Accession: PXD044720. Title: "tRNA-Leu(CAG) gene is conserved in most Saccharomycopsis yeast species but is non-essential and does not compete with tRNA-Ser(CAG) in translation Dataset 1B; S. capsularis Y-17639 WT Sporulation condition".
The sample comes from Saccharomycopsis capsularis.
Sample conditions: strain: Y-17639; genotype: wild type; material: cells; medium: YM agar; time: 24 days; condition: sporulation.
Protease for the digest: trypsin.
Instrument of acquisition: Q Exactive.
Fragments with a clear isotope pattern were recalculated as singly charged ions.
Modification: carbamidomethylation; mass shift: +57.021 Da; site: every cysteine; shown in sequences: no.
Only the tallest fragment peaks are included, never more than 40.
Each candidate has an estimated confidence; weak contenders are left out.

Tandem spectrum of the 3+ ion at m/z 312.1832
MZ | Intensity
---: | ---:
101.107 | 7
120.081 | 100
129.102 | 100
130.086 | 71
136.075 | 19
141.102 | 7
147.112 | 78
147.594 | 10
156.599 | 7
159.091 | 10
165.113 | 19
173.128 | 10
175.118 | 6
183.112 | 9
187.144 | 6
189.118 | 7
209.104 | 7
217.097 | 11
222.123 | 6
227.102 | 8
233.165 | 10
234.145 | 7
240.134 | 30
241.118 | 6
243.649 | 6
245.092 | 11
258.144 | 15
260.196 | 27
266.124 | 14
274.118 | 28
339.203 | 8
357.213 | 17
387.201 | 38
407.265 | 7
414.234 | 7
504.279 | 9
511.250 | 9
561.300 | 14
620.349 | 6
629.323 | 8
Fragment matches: 147.112 is y1 +K, 260.196 is y2 +I, 407.265 is y3 +F, 339.203 is y6²⁺ +VGN, 258.144 is b2 +KE, 357.213 is b3 +V, 414.234 is b4 +G, 129.102 is y1-H2O, 130.086 is y1-NH3, 504.279 is y4-NH3, 561.300 is y5-NH3, 240.134 is b2-H2O, 241.118 is b2-NH3, 511.250 is b5-NH3, 101.107 is a1, 120.081 is immonium F
Candidate: KEVGNFIK
Probability: 0.99
PTMs: none
Molecular formula: C43H71N11O12
Calculated mass: 933.5284 Da
Bond coverage: 6 of 7
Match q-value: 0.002
Neutral mass: 933.528 Da